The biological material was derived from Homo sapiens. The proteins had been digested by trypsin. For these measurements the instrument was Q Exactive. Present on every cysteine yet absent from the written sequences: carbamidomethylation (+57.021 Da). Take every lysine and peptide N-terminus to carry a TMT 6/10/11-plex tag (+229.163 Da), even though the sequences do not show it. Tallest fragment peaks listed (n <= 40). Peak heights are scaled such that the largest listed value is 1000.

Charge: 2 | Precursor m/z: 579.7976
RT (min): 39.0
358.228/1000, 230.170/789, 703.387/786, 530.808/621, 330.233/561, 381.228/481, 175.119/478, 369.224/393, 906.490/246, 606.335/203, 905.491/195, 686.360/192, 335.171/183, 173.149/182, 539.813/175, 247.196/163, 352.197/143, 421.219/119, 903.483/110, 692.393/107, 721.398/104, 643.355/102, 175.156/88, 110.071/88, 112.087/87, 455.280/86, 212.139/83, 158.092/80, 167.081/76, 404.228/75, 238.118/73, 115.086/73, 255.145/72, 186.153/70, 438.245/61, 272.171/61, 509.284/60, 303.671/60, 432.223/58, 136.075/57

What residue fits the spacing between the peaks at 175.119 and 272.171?
Here the gap is 97.052, a match for proline (P) with its residue mass of 97.053.

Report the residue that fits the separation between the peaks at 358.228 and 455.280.
Peak-to-peak difference 97.052; matches proline (P), residue mass 97.053.

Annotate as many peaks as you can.
112.087	immonium R-NH3
158.092	y(1)-NH3
175.119	y(1)
230.170	intact tag
255.145	y(2)-NH3
272.171	y(2)
303.671	y(6)-H3PO4++
330.233	a(1)
352.197	y(3)-NH3
358.228	b(1)
369.224	y(3)
438.245	y(4)-H3PO4
455.280	b(2)
509.284	y(5)-H3PO4
530.808	precursor-H3PO4++
692.393	b(5)-H3PO4
703.387	y(7)-H3PO4

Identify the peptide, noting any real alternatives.
  QPPAS(+79.97)PPR (0.99)